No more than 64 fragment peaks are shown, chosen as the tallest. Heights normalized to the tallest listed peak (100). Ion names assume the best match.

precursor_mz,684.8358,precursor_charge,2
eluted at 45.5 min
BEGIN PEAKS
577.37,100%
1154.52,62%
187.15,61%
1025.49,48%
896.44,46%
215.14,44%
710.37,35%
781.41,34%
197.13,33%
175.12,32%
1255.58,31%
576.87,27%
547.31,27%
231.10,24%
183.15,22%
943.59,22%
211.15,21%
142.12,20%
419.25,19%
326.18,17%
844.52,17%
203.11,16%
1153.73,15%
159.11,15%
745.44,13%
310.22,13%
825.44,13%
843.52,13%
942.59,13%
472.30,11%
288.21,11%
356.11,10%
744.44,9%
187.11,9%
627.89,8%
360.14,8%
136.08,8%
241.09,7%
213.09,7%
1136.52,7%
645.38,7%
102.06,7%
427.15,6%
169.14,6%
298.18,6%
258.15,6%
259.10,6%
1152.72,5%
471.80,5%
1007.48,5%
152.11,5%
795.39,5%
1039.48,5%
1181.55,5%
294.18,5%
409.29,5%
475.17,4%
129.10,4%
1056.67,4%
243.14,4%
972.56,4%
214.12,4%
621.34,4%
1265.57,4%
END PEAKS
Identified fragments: y1 +R 175.12; y2 +I 288.21; y3 +M 419.25; y4 +Q 547.31; y5 +Y 710.37; y6 +A 781.41; y7 +D 896.44; y8 +E 1025.49; y9 +E 1154.52; y10 +T 1255.58; b2 +IT 215.14; y8-18 1007.48; y9-18 1136.52; b2-18 197.13; b3-18 326.18; a2 187.15; internal TE-28 203.11; internal TE-18 213.09; internal TE 231.10; internal EE-18 241.09; internal EE 259.10; internal TEE 360.14; internal TEED 475.17; imm E 102.06; imm Y 136.08
First choice: ITEEDAYQMIR
ID confidence: 99%
Chemical formula: C58H93N15O21S; Calculated mass: 1367.6391 Da; Precursor error: +13.1 ppm; Explained intensity: 56%; Backbone bonds with an ion: 10 of 10; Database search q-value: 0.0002; From protein: ANTAR domain-containing response regulator (RAK27_04040, A0AAW9K3L4); Protein's organism: Carnobacterium maltaromaticum
Probably co-isolated: LTPIVVVNKIDR (2+), giving y5 645.38; y6 744.44; y7 843.52; y8 942.59; y10 1152.72

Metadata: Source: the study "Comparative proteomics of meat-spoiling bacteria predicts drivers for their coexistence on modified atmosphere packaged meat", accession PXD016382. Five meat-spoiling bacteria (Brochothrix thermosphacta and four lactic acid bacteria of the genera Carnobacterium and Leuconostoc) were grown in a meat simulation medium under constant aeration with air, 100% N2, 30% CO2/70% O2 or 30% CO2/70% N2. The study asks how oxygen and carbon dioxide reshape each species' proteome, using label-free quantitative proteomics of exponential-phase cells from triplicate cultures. Recorded for this sample: material: bacterial cells; medium: meat simulation medium; time: exponential growth phase. Protein cleavage by trypsin. Instrument and fragmentation method: Q Exactive HF-X, HCD.